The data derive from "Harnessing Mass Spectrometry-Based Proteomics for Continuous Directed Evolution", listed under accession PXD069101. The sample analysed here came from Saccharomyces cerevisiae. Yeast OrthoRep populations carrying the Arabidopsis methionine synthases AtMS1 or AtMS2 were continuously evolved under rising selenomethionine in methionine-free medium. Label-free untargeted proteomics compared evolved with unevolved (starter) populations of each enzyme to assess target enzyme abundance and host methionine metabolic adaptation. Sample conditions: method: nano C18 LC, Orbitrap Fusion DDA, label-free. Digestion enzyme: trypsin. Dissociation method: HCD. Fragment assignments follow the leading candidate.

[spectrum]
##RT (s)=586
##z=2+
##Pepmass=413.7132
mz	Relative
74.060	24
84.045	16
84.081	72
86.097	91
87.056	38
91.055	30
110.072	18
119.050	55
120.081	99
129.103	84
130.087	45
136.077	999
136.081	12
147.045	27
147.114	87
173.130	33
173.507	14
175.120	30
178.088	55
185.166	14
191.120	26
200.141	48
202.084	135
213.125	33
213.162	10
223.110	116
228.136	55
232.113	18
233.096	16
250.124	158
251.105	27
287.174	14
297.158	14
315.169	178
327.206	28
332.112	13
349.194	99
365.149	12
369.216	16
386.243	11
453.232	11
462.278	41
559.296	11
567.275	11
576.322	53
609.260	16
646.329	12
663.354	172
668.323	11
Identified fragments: 147.11 = y1 +K; 250.12 = y2 +C; 349.19 = y3 +V; 462.28 = y4 +L; 576.32 = y5 +N; 663.35 = y6 +S; 251.11 = b2 +YS; 365.15 = b3 +N; 129.10 = y1-H2O; 130.09 = y1-NH3; 232.11 = y2-H2O; 646.33 = y6-NH3; 233.10 = b2-H2O; 559.30 = b5-H2O; 223.11 = a2; 185.17 = internal LV-CO; 200.14 = internal NL-CO; 202.08 = internal SN; 213.16 = internal LV; 228.14 = internal NL; 297.16 = internal SNL-H2O; 315.17 = internal SNL; 327.21 = internal NLV; 84.08 = immonium K-NH3; 86.10 = immonium L/I; 87.06 = immonium N; 136.08 = immonium Y
Leading candidate: YSNLVCK (confidence 99%)
Formula: C36H59N9O11S | Calculated monoisotopic mass: 825.4055 Da | Error: +7.7 ppm | Cleavages seen: 6 of 6 | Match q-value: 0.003 | Measured neutral mass: 825.412 Da | Order not fixed by the main ion series: none